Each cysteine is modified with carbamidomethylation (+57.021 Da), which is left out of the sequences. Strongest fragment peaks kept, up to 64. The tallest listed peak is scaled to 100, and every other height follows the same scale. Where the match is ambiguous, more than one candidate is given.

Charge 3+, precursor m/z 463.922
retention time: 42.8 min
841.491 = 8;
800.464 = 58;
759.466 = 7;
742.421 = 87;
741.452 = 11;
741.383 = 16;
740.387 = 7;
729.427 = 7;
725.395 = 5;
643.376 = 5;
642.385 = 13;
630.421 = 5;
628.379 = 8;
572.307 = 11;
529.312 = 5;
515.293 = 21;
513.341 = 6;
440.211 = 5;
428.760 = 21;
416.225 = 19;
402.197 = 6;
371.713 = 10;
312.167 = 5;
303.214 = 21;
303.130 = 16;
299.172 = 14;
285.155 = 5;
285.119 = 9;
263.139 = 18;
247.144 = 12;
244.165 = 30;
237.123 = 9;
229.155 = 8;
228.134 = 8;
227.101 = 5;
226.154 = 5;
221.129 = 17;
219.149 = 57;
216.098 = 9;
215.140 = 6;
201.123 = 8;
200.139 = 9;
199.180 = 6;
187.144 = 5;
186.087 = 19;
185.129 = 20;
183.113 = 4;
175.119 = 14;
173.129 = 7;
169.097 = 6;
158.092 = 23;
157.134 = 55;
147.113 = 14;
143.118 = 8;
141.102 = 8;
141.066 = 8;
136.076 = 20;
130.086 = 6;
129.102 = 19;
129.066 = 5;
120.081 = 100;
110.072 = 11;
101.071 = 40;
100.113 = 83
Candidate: FVSSQVPNLDKR (prob. 0.90)
Modifications: none | Formula: C61H100N18O19 | Explained intensity: 39% | Backbone bonds with an ion: 5 of 11 | Protein's organism: Giardia intestinalis | Measured neutral mass: 1388.744 Da | Order not fixed by the main ion series: F1-V2, S3-Q5, P7-D10
Assigned peaks: imm Q at 101.071, imm F at 120.081, y1-NH3 at 158.092, y1 at 175.119, a2 at 219.149, b2 at 247.144, SSQ-H2O internal at 285.119, SSQ internal at 303.130, y2 at 303.214, y6++ at 371.713, VSSQ internal at 402.197, PNLD internal at 440.211, y10++ at 572.307, y6-NH3 at 725.395, y6 at 742.421, y7 at 841.491

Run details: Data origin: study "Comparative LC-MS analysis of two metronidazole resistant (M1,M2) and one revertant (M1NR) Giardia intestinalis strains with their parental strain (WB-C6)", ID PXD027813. The sample was sourced from Giardia lamblia ATCC 50803. The sample: material: trophozoite cells; medium: TYI-S-33; strain: WB-C6; genotype: parental, metronidazole sensitive. The proteins had been digested by trypsin. The mass spectrometer used was Q Exactive Plus, with HCD as the fragmentation method.